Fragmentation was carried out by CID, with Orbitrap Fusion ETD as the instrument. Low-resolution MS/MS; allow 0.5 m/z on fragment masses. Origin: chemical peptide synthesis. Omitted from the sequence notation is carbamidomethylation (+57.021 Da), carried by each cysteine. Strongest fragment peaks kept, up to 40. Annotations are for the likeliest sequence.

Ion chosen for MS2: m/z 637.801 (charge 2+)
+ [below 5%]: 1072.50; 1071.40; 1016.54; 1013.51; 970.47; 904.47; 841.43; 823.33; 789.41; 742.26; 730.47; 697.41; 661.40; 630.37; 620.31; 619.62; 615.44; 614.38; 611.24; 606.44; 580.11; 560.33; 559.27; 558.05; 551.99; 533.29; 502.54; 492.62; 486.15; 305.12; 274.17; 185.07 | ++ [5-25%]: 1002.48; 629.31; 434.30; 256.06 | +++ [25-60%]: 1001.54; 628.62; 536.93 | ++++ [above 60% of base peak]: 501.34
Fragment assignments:
* 256.06 = b3-H2O
* 305.12 = y3
* 434.30 = y4
* 501.34 = y9 2+
* 533.29 = y5
* 536.93 = y10 2+
* 614.38 = b6
* 628.62 = prec-H2O 2+
* 661.40 = y6
* 789.41 = y7
* 841.43 = b8
* 970.47 = b9
* 1001.54 = y9
* 1002.48 = y9 M+1
* 1071.40 = b10
* 1072.50 = b10 M+1
Suggested sequence: DSAPDQQVETGK (prob. 0.99)
PTMs: none | Formula: C51H83N15O23 | Share of listed intensity explained: 82% | Bonds covered: 8 of 11 | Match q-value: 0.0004 | Neutral mass: 1273.587 Da